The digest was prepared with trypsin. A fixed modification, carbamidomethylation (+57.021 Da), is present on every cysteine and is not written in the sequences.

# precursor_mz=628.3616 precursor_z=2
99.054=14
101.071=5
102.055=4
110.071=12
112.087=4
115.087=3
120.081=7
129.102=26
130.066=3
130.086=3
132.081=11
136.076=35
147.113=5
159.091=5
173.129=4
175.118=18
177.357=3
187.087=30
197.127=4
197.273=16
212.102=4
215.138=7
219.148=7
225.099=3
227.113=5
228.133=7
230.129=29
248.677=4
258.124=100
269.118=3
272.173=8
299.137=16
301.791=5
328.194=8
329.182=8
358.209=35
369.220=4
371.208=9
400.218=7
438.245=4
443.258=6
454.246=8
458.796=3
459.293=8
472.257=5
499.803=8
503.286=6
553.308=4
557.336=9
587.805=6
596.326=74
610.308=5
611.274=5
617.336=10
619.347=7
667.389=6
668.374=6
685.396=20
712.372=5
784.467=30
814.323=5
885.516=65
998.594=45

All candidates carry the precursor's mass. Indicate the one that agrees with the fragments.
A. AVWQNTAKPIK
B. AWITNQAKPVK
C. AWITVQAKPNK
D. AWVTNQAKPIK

C

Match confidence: confident
Peak annotations: 101.07: Q immonium | 129.10: y1-H2O | 130.09: y1-NH3 | 147.11: y1 | 159.09: W immonium | 197.13: internal-IT-H2O | 212.10: internal-PN | 215.14: internal-IT | 228.13: internal-VQ | 230.13: a2 | 258.12: b2 | 329.18: internal-TVQ | 358.21: y3 | 371.21: b3 | 400.22: internal-TVQA | 443.26: y8 2+ | 454.25: b4-H2O | 472.26: b4 | 499.80: y9 2+ | 553.31: b5-H2O | 557.34: y5 | 668.37: y6-NH3 | 685.40: y6 | 784.47: y7 | 885.52: y8 | 998.59: y9